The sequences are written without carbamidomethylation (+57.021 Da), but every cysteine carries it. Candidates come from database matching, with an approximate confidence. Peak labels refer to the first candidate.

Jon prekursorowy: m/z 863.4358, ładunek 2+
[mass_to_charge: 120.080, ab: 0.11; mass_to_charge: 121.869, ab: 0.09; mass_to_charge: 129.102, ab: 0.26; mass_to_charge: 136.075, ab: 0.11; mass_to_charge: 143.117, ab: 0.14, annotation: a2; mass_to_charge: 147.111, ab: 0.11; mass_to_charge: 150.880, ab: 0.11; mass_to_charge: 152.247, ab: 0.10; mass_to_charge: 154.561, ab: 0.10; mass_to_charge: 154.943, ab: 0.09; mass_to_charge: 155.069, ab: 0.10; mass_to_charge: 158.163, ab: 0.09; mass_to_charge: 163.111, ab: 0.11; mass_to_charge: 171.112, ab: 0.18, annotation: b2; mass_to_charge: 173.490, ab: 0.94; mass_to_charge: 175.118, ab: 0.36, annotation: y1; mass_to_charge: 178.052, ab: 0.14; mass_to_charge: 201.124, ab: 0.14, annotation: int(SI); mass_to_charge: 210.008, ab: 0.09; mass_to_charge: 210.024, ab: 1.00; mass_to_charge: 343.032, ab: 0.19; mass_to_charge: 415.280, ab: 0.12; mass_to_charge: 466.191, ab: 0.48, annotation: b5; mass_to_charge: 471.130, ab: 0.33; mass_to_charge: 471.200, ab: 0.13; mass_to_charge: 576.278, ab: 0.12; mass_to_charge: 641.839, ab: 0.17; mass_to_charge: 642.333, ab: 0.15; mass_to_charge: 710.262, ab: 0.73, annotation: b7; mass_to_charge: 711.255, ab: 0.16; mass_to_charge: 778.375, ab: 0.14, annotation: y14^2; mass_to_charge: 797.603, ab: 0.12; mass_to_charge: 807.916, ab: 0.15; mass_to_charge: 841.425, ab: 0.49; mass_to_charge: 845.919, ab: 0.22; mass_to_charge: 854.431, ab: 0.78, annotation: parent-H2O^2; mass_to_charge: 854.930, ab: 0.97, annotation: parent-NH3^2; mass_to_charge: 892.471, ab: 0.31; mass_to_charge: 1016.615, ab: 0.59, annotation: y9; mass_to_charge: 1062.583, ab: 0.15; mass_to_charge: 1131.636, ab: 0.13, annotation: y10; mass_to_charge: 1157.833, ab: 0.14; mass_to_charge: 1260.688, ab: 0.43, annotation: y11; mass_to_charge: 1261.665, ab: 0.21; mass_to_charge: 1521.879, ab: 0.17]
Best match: GLGTDEDSILNLLTSR with a sodium ion in place of a proton (+21.982 Da); the site is not settled
How sure: 0.40
Neutral mass: 1724.857 Da

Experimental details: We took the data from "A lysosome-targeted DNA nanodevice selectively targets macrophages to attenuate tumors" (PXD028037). Derived from Mus musculus. The protein sample was treated with trypsin for digestion. The mass spectrometer used was Orbitrap Fusion Lumos, with HCD as the fragmentation method.